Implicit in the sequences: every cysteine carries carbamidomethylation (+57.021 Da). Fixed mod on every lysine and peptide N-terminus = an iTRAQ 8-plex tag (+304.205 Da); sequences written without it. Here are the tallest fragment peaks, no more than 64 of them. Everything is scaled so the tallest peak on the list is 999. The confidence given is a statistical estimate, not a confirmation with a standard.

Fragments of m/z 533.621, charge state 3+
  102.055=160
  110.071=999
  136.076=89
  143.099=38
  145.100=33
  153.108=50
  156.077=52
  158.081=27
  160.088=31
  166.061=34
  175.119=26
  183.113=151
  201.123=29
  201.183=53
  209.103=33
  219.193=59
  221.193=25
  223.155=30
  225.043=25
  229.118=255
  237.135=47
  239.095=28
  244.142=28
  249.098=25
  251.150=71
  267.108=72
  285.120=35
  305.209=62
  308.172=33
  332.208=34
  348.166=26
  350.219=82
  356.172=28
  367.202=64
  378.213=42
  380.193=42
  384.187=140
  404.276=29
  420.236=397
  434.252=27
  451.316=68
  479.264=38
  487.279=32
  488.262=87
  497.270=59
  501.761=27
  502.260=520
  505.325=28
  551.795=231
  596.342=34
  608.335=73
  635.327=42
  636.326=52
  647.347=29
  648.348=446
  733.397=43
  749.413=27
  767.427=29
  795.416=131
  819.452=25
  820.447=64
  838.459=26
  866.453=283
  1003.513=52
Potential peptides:
1. DIDFAHVIHEV | very high
Molecular formula: C66[13C]7H111N18[15N]O21
Theoretical neutral mass: 1597.8407 Da
Explained intensity: 77%
Taxon: Penaeus vannamei
Neutral mass: 1597.841 Da
Stretches of unproven order: I2-D3, H9-V11
Ion assignments:
- 384.187: y3
- 497.270: y4
- 596.342: y5
- 733.397: y6
- 367.202: y6^2
- 420.236: b1
- 648.348: b3
- 795.416: b4
- 866.453: b5
- 1003.513: b6
- 502.260: b6^2
- 551.795: b7^2
- 608.335: b8^2
- 229.118: y2-H2O
- 479.264: y4-H2O
- 505.325: a2
- 767.427: a4
- 838.459: a5
- 209.103: int. AH
- 223.155: int. IH-CO
- 237.135: int. HV
- 249.098: int. HE-H2O
- 251.150: int. IH
- 267.108: int. HE
- 308.172: int. AHV
- 350.219: int. HVI
- 356.172: int. FAH
- 380.193: int. IHE
- 487.279: int. HVIH
- 102.055: E immonium
- 110.071: H immonium
- 305.209: cleaved tag

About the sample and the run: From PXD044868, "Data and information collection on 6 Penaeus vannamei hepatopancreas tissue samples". Organism of origin: Penaeus vannamei. Proteins were subjected to digestion with trypsin. MS instrument: Q Exactive HF.